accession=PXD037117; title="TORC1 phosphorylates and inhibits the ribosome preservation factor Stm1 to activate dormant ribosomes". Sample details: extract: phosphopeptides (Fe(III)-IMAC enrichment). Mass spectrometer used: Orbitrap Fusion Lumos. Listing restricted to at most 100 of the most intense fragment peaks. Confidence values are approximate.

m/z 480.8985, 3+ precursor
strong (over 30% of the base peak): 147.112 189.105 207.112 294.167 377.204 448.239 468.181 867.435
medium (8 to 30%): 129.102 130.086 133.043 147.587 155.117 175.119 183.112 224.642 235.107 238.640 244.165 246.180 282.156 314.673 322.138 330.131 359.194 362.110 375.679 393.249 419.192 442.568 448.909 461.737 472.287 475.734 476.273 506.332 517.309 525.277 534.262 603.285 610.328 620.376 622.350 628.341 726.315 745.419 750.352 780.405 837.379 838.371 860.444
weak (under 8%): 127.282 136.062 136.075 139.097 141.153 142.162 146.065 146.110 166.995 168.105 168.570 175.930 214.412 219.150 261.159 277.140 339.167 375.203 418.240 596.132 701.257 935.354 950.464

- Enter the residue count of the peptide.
  Its length is 11 residues.

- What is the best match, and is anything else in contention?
  RHT[+79.9663]VSC[+57.0215]NIFVK
Chance of being right: 99%

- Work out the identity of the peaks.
  y1-18 = 129.102, y1-17 = 130.086, imm C(cam) = 133.043, y1 = 147.112, b2^2 = 147.587, b3-98^2 = 189.105, b4-98^2 = 238.640, y2 = 246.180, int. IF = 261.159, b2-17 = 277.140, b5-98^2 = 282.156, b2 = 294.167, b5-18^2 = 322.138, int. SC[+57.0215]N = 362.110, int. NIF = 375.203, b3-98 = 377.204, y3 = 393.249, b7-98^2 = 419.192, parent-98^3 = 448.239, b7^2 = 468.181, b8-98^2 = 475.734, b4-98 = 476.273, y4 = 506.332, y9-98^2 = 525.277, y5 = 620.376, y6 = 780.405, b7-98 = 837.379, b7-98 isotope = 838.371, y7 = 867.435, b7 = 935.354, b8-98 = 950.464

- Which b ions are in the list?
  b2 and b7.

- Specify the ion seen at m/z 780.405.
  m/z 780.405 is identified as y6, representing the last 6 residues (CNIFVK), charge 1+.

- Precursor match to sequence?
  theoretical_mz=480.8988; error=-0.6 ppm.

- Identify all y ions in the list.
  y1, y2, y3, y4, y5, y6 and y7.